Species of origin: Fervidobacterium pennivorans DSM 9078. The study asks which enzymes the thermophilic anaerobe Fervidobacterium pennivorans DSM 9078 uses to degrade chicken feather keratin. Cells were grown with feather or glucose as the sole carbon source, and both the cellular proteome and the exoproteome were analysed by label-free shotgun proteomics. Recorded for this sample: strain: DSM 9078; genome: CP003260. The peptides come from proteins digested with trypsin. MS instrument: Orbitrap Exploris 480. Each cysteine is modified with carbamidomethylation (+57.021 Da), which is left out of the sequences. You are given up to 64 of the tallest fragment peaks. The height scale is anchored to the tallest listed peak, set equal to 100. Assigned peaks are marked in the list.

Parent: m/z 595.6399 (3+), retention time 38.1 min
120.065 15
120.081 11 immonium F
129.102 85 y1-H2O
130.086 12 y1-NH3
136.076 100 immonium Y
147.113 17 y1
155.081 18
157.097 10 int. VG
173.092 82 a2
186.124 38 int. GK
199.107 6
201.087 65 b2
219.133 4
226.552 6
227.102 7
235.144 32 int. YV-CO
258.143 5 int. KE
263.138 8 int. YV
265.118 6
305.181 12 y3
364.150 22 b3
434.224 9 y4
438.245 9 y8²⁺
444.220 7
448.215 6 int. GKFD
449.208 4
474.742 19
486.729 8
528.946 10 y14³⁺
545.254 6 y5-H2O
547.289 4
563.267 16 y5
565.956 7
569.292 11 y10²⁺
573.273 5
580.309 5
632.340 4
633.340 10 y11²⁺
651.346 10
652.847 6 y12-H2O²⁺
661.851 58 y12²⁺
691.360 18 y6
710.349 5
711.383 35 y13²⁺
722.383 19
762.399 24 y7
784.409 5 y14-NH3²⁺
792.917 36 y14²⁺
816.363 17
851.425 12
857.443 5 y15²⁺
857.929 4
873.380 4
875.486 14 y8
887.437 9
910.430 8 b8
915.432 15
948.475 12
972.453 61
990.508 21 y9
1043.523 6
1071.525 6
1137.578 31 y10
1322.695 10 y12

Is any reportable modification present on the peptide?
No, nothing to report.

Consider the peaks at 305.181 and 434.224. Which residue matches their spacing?
Observed 129.043, residue mass 129.043, matched to glutamate (E).

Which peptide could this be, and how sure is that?
- AEYVGKFDLAKEEGTK [confident, 99%]